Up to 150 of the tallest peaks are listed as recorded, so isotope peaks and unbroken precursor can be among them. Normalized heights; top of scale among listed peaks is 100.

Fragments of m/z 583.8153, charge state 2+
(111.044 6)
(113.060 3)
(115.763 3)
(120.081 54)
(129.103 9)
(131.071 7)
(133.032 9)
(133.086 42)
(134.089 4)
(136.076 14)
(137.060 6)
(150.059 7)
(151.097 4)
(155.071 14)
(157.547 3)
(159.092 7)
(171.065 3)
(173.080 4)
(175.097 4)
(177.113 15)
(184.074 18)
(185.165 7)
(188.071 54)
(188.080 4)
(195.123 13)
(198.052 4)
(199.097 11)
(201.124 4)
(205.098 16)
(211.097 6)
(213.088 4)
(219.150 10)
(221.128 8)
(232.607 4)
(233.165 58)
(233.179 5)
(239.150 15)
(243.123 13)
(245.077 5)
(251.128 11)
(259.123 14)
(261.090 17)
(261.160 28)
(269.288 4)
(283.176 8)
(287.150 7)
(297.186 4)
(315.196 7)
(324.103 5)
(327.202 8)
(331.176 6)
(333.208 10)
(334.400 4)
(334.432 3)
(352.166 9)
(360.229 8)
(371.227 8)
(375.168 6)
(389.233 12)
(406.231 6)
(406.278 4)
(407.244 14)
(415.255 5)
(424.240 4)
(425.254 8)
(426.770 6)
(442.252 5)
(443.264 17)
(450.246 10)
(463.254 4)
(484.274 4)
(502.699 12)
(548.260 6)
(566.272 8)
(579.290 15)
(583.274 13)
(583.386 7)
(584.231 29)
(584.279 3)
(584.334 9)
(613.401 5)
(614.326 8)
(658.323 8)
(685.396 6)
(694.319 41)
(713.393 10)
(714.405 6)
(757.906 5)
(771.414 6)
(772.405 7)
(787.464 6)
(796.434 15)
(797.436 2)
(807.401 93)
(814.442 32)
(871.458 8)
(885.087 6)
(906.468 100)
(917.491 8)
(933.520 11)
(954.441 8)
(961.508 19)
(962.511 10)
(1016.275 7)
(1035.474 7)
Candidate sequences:
1. FLVLDEQRF, confident
Formula: C55H83N13O15 | Calculated monoisotopic mass: 1165.6132 Da | Error: +2.5 ppm | Backbone bonds with an ion: 5 of 8 | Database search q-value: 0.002 | Source protein: Heat shock factor protein 2 (HSF2, Q03933) | Species: Homo sapiens | Residues whose order the peaks leave open: F1-L2, Q7-F9
What each peak is:
906.468: y7
807.401: y6
233.165: a2
120.081: immonium F
694.319: y5
261.160: b2
579.290: y4
450.246: y3
360.229: b3

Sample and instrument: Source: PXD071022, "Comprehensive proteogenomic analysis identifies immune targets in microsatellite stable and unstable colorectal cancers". The sample is from Homo sapiens. Recorded for this sample: material: primary tumor tissue (colon); clinical group: gastrointestinal stromal tumor; extract: HLA class I peptides (W6/32 immunoprecipitation). The spectra come from peptides that were not subjected to protease digestion. Data were collected on Orbitrap Ascend.